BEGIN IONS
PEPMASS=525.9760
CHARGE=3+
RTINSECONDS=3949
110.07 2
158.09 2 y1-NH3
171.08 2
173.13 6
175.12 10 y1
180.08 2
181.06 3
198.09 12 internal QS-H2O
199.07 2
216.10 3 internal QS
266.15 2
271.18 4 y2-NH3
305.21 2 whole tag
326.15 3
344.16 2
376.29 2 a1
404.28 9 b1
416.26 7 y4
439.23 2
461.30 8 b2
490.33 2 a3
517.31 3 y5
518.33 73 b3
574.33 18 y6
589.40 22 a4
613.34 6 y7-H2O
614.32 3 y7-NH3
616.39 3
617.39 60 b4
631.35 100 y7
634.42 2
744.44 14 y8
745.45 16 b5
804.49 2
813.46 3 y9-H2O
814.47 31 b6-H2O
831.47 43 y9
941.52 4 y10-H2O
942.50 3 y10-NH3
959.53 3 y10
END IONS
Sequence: [TMTpro]-VGGVQSLGGTGALR [very high, 99%]
Calculated mass: 1574.9065 Da
Error: -0.2 ppm
Explained intensity: 93%
Protein: Aspartate aminotransferase, cytoplasmic (Got1, P13221)
Residues: 101-114
Measured neutral mass: 1574.906 Da

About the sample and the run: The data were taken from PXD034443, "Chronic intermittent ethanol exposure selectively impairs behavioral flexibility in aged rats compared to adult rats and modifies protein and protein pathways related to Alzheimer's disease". The sample under study is from Rattus norvegicus. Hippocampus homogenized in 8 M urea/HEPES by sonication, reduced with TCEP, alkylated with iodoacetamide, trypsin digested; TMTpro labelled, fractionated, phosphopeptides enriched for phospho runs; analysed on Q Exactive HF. The sample: material: hippocampus; time: young adult (8 weeks old at start); tmt mix: ethanol gavage and water gavage rats; fraction: 7. enzyme=trypsin. Instrument = Q Exactive HF.